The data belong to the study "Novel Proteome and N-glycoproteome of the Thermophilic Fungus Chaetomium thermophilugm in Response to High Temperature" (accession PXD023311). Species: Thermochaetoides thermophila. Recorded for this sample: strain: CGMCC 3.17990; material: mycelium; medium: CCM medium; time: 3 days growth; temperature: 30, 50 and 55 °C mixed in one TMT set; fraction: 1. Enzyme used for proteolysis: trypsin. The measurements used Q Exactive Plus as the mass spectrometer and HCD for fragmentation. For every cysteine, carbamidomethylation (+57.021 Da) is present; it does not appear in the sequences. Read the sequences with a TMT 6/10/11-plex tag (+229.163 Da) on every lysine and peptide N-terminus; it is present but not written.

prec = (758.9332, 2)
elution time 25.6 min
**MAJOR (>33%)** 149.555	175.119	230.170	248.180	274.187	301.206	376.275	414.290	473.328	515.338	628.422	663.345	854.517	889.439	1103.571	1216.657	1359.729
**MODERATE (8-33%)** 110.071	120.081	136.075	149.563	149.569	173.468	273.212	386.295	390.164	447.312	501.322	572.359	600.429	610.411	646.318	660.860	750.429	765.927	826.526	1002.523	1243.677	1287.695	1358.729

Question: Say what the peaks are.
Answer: 175.12: y1 +R, 274.19: y2 +V, 663.35: y5 +PYE, 889.44: y7 +PE, 1002.52: y8 +L, 1103.57: y9 +T, 1216.66: y10 +L, 301.21: b1 +A, 414.29: b2 +L, 515.34: b3 +T, 628.42: b4 +L, 854.52: b6 +PE, 1243.68: b9 +PYE, 646.32: y5-NH3, 610.41: b4-H2O, 273.21: a1, 386.30: a2, 600.43: a4, 826.53: a6, 390.16: int(EPY), 136.08: Y immonium, 230.17: intact tag

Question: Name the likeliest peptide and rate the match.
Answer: ALTLPEPYEVR [firm]

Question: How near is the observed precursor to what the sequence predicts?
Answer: The theoretical m/z is 758.9323, which gives an error of +1.2 ppm.